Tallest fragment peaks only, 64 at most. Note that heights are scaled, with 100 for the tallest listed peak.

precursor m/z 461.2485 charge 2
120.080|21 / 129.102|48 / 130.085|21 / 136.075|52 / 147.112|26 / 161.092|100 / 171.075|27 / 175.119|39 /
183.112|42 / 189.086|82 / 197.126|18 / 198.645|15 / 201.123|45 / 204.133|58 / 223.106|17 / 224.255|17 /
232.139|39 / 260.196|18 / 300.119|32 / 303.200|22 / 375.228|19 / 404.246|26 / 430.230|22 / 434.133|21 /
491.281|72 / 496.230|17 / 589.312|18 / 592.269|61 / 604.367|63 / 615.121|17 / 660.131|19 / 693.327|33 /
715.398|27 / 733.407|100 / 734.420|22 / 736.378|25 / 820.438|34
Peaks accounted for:
y1 +K: 147.11
y2 +G: 204.13
y3 +V: 303.20
y4 +T: 404.25
y5 +S: 491.28
y6 +I: 604.37
y7 +E: 733.41
y8 +S: 820.44
b2 +TS: 189.09
y1-H2O: 129.10
y1-NH3: 130.09
y7-H2O: 715.40
b2-H2O: 171.08
b3-H2O: 300.12
a2: 161.09
IS-H2O internal: 183.11
IS internal: 201.12
Leading candidate: TSEISTVGK
Confidence: 99%
PTMs: none
Elemental formula: C38H68N10O16
Calculated monoisotopic mass: 920.4815 Da
Share of listed intensity explained: 62%
Cleavages seen: 8 of 8
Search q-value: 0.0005
Taxon: Caenorhabditis elegans
Neutral mass: 920.482 Da

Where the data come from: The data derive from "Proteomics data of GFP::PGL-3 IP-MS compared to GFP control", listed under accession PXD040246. Sample: Caenorhabditis elegans. The sample: material: embryos; treatment: heat stress (26 °C); extract: GFP-Trap immunoprecipitation. Digested with trypsin. The instrument was Orbitrap Exploris 480, and the fragmentation method was HCD.